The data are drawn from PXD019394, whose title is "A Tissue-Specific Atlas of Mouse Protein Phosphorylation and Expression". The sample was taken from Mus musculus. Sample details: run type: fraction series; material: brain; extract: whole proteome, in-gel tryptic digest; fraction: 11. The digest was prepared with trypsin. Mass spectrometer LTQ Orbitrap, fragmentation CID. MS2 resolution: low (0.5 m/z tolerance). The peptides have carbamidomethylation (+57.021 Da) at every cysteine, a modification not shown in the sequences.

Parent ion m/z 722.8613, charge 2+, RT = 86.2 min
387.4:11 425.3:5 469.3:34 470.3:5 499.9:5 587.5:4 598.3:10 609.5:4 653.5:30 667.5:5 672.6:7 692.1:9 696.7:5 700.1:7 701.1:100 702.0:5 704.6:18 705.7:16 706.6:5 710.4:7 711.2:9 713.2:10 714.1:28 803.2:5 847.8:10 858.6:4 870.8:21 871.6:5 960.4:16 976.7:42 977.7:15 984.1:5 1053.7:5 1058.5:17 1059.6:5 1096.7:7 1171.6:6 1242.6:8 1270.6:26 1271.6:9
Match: TMVDELFAEIVR, carrying a sodium ion in place of a proton (+21.982 Da) at an undetermined site
ID confidence: 90%
Next best: nothing close
Precursor neutral mass: 1443.708 Da
Peaks accounted for:
mz,ion
387.4,y3
587.5,y5
976.7,y8
672.6,y11^2+
469.3,b4
598.3,b5
858.6,b7
1058.5,b9
1171.6,b10
1270.6,b11
1096.7,y9-NH3
1242.6,a11
714.1,precursor-H2O^2+
470.3,b4 isotope
977.7,y8 isotope
1059.6,b9 isotope
1271.6,b11 isotope